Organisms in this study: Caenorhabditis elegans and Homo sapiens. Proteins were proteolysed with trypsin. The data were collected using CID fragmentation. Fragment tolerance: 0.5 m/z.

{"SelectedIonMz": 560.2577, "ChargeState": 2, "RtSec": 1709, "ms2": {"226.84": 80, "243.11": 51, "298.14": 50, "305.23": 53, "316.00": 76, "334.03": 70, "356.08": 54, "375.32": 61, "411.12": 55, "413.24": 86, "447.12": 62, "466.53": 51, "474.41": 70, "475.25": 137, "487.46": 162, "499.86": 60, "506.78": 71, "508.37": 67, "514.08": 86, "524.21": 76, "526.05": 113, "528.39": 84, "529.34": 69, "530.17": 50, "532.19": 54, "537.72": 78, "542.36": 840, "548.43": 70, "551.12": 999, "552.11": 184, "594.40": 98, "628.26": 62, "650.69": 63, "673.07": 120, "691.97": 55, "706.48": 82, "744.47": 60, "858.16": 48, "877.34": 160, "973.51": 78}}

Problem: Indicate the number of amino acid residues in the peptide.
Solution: Its length is 10 residues.

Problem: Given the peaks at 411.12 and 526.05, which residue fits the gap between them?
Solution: Difference 114.93, in line with aspartate (D) (residue mass 115.03).

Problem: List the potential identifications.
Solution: {"KNPADFANDQ": 0.99}

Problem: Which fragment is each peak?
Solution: 551.12 is prec-H2O^2, 877.34 is y8, 673.07 is b6, 526.05 is b5, 594.40 is y5, 508.37 is b5-H2O, 447.12 is y4, 744.47 is b7, 411.12 is b4, 243.11 is b2

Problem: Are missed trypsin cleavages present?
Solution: Yes, 1; the enzyme did not cut after K1.